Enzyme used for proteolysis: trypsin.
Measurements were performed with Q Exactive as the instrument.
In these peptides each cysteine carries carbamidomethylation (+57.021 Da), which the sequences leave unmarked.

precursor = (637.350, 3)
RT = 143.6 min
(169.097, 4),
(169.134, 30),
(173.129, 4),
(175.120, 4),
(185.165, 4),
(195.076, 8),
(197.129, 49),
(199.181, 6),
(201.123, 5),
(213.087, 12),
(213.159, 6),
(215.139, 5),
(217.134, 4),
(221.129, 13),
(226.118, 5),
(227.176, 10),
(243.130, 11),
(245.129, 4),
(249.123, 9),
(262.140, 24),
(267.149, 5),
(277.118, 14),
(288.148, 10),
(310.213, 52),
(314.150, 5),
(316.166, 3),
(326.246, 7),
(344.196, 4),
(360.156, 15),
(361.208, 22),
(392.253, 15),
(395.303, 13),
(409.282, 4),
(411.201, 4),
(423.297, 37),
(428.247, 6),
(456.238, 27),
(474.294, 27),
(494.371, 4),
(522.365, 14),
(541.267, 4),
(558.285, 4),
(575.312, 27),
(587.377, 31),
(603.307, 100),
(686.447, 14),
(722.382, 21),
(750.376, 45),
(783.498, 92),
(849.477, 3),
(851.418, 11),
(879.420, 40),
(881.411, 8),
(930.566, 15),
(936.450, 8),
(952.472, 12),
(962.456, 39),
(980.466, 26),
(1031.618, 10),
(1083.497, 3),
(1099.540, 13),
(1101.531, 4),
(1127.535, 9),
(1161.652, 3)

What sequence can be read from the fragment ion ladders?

With m/z 637.350 and charge 3+, the precursor has a neutral mass of 1909.028 Da.

Start at 19.018 (water plus a proton) and follow the y series from the C-terminus:
y2 262.140: +243.122 = a gap (could be D + K, or R + S, in either order)
y3 361.208: +99.068 = V
y4 474.294: +113.086 = L/I
y5 587.377: +113.083 = L/I
y6 686.447: +99.070 = V
y7 783.498: +97.051 = P
y8 930.566: +147.068 = F
y9 1031.618: +101.052 = T
MH+ - last y ion: 878.42 = an unread stretch

Series: b; read from: N-terminus; start: a proton (1.007):
b2 288.148: +287.141 = a gap (could be M + R, or T + W, in either order)
b4 456.238: +168.090 = a gap (could be A + P, in either order)
b5 603.307: +147.069 = F
b6 750.376: +147.069 = F
b7 879.420: +129.044 = E
b8 980.466: +101.046 = T
b9 1127.535: +147.069 = F

These steps get as far as [gap 287.141][gap 168.090]FFETFPVLLV[gap 243.122], leaving the gaps open. L is written for L/I.

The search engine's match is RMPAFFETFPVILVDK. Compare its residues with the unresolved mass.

RM weighs 287.142, for the gap of 287.141.
PA weighs 168.090, for the gap of 168.090.
DK weighs 243.122, for the gap of 243.122.
The whole peptide comes to 1909.017 Da, against 1909.028 measured.

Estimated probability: 90%
Interpreted peaks: 169.10 -> int PA | 169.13 -> int PV-CO | 185.17 -> int VI-CO | 197.13 -> int PV | 199.18 -> int IL-CO | 213.16 -> int VI | 217.13 -> int FP-CO | 221.13 -> int TF-CO | 227.18 -> int IL | 245.13 -> int FP | 249.12 -> int TF | 262.14 -> y2+ | 277.12 -> int FE | 288.15 -> b2+ | 310.21 -> int PVI | 316.17 -> int PAF | 326.25 -> int VIL | 344.20 -> int FPV | 361.21 -> y3+ | 392.25 -> y7++ | 423.30 -> int PVIL | 428.25 -> a4+ | 456.24 -> b4+ | 474.29 -> y4+ | 522.37 -> int PVILV | 575.31 -> a5+ | 587.38 -> y5+ | 603.31 -> b5+ | 686.45 -> y6+ | 722.38 -> a6+ | 750.38 -> b6+ | 783.50 -> y7+ | 851.42 -> a7+ | 879.42 -> b7+ | 930.57 -> y8+ | 952.47 -> a8+ | 962.46 -> b8-H2O+ | 980.47 -> b8+ | 1031.62 -> y9+ | 1099.54 -> a9+ | 1127.54 -> b9+